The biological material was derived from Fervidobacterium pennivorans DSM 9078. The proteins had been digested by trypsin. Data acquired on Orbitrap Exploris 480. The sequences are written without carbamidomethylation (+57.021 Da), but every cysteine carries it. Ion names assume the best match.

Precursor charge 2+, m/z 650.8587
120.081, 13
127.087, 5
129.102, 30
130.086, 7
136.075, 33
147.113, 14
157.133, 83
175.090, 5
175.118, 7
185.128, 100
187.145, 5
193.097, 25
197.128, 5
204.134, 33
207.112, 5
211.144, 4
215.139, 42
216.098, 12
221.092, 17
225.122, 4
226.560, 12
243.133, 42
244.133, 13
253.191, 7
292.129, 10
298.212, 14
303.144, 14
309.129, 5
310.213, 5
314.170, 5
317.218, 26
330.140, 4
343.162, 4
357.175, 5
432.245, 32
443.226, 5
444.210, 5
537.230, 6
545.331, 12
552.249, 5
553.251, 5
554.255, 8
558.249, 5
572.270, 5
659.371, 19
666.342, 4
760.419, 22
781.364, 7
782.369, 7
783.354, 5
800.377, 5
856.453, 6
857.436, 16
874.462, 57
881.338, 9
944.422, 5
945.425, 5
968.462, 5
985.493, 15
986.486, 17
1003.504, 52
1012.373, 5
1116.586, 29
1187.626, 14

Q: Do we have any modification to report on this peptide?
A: None to report.

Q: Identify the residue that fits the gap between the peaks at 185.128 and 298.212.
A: The distance between the peaks is 113.084, which fits the residue mass of leucine or isoleucine (L/I), 113.084.

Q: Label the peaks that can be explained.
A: b2 185.128 | a2 157.133 | y8 874.462 | y9 1003.504 | LE-CO internal 215.139 | LE internal 243.133 | y2 204.134 | y4 432.245 | y1-H2O 129.102 | y10 1116.586 | y3 317.218 | y7 760.419 | y6 659.371 | y9-NH3 986.486 | y8-NH3 857.436 | y9-H2O 985.493 | b3 298.212 | y11 1187.626 | y1 147.113 | y5 545.331 | NT internal 216.098 | y1-NH3 130.086 | y8-H2O 856.453 | LEN internal 357.175 | TNID internal 444.210 | ALE internal 314.170 | NTNI internal 443.226 | LE-H2O internal 225.122 | NTN internal 330.140 | NID internal 343.162

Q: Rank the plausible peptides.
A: LALENTNIDLGK
Est. probability: 0.99
Alternatives: -

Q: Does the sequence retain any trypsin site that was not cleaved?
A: Zero missed sites.